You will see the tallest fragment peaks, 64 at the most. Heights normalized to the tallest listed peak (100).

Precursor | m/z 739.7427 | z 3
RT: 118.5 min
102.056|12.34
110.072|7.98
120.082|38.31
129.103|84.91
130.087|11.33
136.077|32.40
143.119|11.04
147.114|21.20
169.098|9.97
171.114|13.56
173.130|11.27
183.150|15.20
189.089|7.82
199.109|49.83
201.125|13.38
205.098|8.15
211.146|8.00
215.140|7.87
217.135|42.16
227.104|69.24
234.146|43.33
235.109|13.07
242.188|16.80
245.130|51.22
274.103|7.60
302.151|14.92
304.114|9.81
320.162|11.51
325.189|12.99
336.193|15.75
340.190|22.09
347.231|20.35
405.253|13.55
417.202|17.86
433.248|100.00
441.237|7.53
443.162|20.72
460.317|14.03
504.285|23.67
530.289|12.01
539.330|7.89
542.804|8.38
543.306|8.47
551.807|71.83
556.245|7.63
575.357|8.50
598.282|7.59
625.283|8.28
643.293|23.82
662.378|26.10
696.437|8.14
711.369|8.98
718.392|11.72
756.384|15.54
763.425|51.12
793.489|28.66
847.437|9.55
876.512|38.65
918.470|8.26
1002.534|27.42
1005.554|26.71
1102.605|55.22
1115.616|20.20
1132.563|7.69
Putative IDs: {"IKYPINSEGLPELTSDIISK": 0.99}
PTMs: none | Elemental formula: C100H165N23O33 | Calculated monoisotopic mass: 2216.1940 Da | Share of listed intensity explained: 50% | Protein's organism: Candida albicans | Order not fixed by the main ion series: I1-K2, P4-G9, S15-D16
Interpreted peaks: 102.056 is immonium E, 129.103 is y1-18, 130.087 is y1-17, 136.077 is immonium Y, 147.114 is y1, 234.146 is y2, 242.188 is b2, 274.103 is internal SEG, 304.114 is internal TSD, 325.189 is internal PIN, 340.190 is internal LPE, 347.231 is y3, 405.253 is b3, 417.202 is internal LTSD, 441.237 is internal PELT, 460.317 is y4, 542.804 is y10-18(2+), 543.306 is y10-18(2+) M+1, 551.807 is y10(2+), 643.293 is internal PELTSD, 662.378 is y6, 763.425 is y7, 876.512 is y8, 1002.534 is b9, 1005.554 is y9, 1102.605 is y10, 1115.616 is b10

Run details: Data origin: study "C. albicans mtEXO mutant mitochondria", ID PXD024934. The sample is from Candida albicans. The sample: material: isolated mitochondria; extract: FASP trypsin digest. Enzymatic digestion was performed using trypsin. Mass spectrometer: LTQ Orbitrap Elite. Fragmentation method: HCD.